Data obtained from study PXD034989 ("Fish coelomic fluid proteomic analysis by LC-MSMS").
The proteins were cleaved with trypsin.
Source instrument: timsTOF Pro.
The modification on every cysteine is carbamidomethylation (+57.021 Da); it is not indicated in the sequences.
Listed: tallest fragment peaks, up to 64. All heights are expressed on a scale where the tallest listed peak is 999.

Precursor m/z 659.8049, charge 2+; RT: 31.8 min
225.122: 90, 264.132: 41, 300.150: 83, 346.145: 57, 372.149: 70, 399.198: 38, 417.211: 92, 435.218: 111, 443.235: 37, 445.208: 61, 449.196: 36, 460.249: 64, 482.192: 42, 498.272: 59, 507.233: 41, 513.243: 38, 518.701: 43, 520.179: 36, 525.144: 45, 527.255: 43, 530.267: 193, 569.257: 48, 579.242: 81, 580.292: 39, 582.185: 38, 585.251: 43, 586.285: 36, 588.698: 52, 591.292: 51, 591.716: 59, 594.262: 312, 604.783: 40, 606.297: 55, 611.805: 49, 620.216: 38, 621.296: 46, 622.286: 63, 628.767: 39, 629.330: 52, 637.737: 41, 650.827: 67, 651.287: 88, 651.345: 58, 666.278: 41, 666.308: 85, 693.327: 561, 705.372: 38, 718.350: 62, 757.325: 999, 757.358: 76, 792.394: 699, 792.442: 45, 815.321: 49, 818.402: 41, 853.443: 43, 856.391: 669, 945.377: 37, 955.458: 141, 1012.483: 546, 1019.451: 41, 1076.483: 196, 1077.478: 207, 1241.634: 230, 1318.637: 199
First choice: EIGYVYSNAM(+15.99)R, probability 99%
Molecular formula: C57H87N15O19S
Explained peaks: 225.12 (b2-H2O), 300.15 (b3), 443.24 (y4-CH4SO), 445.21 (b4-H2O), 507.23 (y4), 530.27 (y5-CH4SO), 586.29 (y10-H2O²⁺), 594.26 (y5), 651.29 (prec-NH3²⁺), 693.33 (y6-CH4SO), 757.33 (y6), 792.39 (y7-CH4SO), 856.39 (y7), 955.46 (y8-CH4SO), 1012.48 (y9-CH4SO), 1019.45 (y8), 1076.48 (y9), 1077.48 (y9 isotope)